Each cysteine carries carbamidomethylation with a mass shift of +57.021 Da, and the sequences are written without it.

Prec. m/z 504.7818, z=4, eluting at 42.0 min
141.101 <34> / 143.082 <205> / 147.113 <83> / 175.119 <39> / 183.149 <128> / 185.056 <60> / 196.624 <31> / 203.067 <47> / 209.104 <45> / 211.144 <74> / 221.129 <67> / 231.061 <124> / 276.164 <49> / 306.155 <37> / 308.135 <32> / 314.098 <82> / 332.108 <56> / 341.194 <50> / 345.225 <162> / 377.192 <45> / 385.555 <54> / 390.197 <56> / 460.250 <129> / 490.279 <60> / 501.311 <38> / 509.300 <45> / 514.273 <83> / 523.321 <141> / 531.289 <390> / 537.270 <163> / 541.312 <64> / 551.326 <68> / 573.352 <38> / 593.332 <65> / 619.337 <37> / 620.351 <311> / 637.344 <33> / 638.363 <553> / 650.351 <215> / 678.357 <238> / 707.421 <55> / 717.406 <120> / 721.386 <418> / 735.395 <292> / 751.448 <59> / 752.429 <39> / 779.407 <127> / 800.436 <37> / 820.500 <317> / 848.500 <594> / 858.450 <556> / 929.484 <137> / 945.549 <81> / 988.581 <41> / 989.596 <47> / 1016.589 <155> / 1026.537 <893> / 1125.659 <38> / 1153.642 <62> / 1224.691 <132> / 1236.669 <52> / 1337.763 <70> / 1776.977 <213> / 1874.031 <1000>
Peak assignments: 147.11: y1 +K | 390.20: y3 +NE | 537.27: y4 +F | 650.35: y5 +L | 721.39: y6 +A | 858.45: y7 +H | 929.48: y8 +A | 1026.54: y9 +P | 1236.67: y11 +PL | 1776.98: y16 | 1874.03: y17 +P | 143.08: b2 +AA | 183.15: int PL-28 | 209.10: int AH | 211.14: int PL | 306.16: int PAH | 341.19: int PSR | 377.19: int PAHA | 490.28: int PAHAL | 637.34: int PAHALF | 638.36: int PSRPLS
Peptide candidates:
1) AAPSRPLSPLPAHALFNEK 99%
Mods: none
Formula: C92H146N26O25
Error: +1.4 ppm
Share of listed intensity explained: 51%
Backbone bonds with an ion: 11 of 18
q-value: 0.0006
Order not shown by the fragments: S4-S8, P9-L10, N17-E18

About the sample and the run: The biological source of the sample is Sordaria macrospora. Sample conditions: strain: R19027 (wild type); genotype: wild type; genome: PRJNA391581; material: mycelium; time: 7 days; medium: BMM liquid medium; method: trypsin digestion, pH 8. The protease used was trypsin.